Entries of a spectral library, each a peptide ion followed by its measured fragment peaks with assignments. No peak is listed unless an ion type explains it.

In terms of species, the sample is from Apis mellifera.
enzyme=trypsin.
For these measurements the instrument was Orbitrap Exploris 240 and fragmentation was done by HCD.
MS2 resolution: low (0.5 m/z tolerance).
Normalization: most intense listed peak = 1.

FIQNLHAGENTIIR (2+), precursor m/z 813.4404
```
{"mz": 175.2, "i": 0.26} (y1)
{"mz": 233.3, "i": 0.64} (a2)
{"mz": 243.2, "i": 0.45} (b2-H2O)
{"mz": 261.2, "i": 0.68} (b2)
{"mz": 288.2, "i": 0.11} (y2)
{"mz": 389.3, "i": 0.24} (b3)
{"mz": 502.3, "i": 0.13} (y4)
{"mz": 503.3, "i": 0.28} (b4)
{"mz": 616.4, "i": 0.24} (b5 or y5)
{"mz": 802.6, "i": 0.61} (y7)
{"mz": 803.4, "i": 0.19} (y7 13C)
{"mz": 873.6, "i": 1.00} (y8)
{"mz": 874.6, "i": 0.33} (y8 13C)
{"mz": 993.6, "i": 0.11} (y9-NH3 or b9-NH3)
{"mz": 1010.6, "i": 0.90} (y9)
{"mz": 1011.7, "i": 0.29} (y9 13C)
{"mz": 1123.8, "i": 0.28} (y10)
{"mz": 1237.8, "i": 0.31} (y11)
{"mz": 1365.9, "i": 0.24} (y12)
```
Assignment confidence: 99%

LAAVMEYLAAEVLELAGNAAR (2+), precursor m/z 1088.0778
```
{"mz": 157.2, "i": 0.19} (a2 or y1-H2O)
{"mz": 175.2, "i": 0.39} (y1)
{"mz": 185.2, "i": 0.56} (b2)
{"mz": 256.2, "i": 1.00} (b3)
{"mz": 300.2, "i": 0.17} (y3-NH3)
{"mz": 327.3, "i": 0.46} (a4)
{"mz": 488.3, "i": 0.48} (y5)
{"mz": 559.3, "i": 0.30} (y6)
{"mz": 672.3, "i": 0.18} (y7)
{"mz": 914.5, "i": 0.19} (y9)
{"mz": 1013.6, "i": 0.38} (y10)
{"mz": 1142.7, "i": 0.42} (y11)
{"mz": 1143.6, "i": 0.32} (y11 13C)
{"mz": 1144.7, "i": 0.40} (b11-H2O)
{"mz": 1213.7, "i": 0.38} (y12)
{"mz": 1284.8, "i": 0.45} (y13)
```
Assignment confidence: 99%